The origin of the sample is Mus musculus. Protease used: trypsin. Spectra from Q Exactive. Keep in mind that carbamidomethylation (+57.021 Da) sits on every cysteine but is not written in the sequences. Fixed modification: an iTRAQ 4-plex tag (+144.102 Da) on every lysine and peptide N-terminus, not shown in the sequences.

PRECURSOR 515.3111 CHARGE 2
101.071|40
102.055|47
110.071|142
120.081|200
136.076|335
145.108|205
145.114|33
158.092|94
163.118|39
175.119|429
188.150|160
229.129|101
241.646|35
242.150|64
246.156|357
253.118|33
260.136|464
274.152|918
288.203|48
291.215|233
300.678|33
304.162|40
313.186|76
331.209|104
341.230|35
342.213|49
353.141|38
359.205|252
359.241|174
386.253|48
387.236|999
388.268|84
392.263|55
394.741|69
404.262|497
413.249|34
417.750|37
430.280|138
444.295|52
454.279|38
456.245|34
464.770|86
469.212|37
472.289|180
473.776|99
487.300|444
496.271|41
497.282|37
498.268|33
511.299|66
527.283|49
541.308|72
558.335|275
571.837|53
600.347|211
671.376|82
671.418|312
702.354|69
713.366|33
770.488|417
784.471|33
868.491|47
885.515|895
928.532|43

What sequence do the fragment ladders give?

The neutral mass of the precursor (m/z 515.3111, 2+) is 1028.608 Da.

Series: y; read from: C-terminus; start: water plus a proton (19.018):
y1 175.119: +156.101 = R
y2 246.156: +71.037 = A
y3 359.241: +113.085 = L/I
y4 430.280: +71.039 = A
y5 558.335: +128.055 = Q
y6 671.418: +113.083 = L/I
y7 770.488: +99.070 = V
What is left from the last y ion to MH+: 259.13 = D with the terminal +144.10

For the b series, read from the N-terminus and start from a proton (1.007):
b1 260.136: +259.129 = D with the terminal +144.10
b2 359.205: +99.069 = V
b3 472.289: +113.084 = L/I
b4 600.347: +128.058 = Q
b6 784.471: +184.124 = a gap (could be A + L/I, in either order)
Between the last b ion and the whole peptide (MH+ - H2O): 227.13 = a gap (could be A + R, or L/I + N, or Q + V, in either order)

DVLQALAR is the matched peptide, and its calculated mass is 1028.610 Da. Caveat: nothing in these steps tells L from I.

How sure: 99%
Peaks accounted for:
mz,ion
101.071,imm(Q)
145.108,tag ion
158.092,y1-NH3
175.119,y1
229.129,y2-NH3
246.156,y2
260.136,b1
313.186,LQA internal
331.209,a2
341.230,y3-H2O
342.213,y3-NH3
359.205,b2
359.241,y3
413.249,y4-NH3
430.280,y4
444.295,a3
454.279,b3-H2O
472.289,b3
541.308,y5-NH3
558.335,y5
600.347,b4
671.418,y6
770.488,y7
784.471,b6